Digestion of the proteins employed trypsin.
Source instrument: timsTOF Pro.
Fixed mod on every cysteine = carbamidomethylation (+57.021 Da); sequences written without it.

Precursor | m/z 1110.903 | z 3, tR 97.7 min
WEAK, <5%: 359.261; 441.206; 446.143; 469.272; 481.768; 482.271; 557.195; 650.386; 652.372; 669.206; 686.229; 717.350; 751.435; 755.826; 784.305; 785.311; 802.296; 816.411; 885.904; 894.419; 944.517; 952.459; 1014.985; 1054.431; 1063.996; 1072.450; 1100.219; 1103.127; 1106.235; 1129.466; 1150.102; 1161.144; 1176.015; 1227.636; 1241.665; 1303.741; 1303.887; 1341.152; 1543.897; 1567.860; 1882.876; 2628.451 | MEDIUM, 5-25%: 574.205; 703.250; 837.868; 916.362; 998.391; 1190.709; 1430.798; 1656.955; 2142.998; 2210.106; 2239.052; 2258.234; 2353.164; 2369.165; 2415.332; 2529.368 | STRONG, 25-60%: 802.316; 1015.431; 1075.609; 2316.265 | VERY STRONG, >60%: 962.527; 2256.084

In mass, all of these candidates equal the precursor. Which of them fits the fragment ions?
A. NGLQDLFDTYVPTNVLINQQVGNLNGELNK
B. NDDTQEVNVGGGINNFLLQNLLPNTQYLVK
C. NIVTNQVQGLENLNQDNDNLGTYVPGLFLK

Selected: B, NDDTQEVNVGGGINNFLLQNLLPNTQYLVK. Per candidate, the matched b and y ions number 0 for A, 23 for B and 0 for C.

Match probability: 99%
Annotation:
359.261: y3
650.386: y5
751.435: y6
962.527: y8
481.768: y8(2+)
1075.609: y9
1430.798: y12
1543.897: y13
1656.955: y14
2316.265: y21
2415.332: y22
2529.368: y23
2628.451: y24
574.205: b5
703.250: b6
802.316: b7
916.362: b8
1015.431: b9
1072.450: b10
1129.466: b11
2142.998: b20
2256.084: b21
2369.165: b22
944.517: y8-H2O
686.229: b6-NH3
784.305: b7-H2O
998.391: b9-NH3
1054.431: b10-H2O
1882.876: b18-H2O
2239.052: b21-NH3
441.206: internal-PNTQ
469.272: internal-LLQN
717.350: internal-PNTQYL
482.271: y8(2+)+i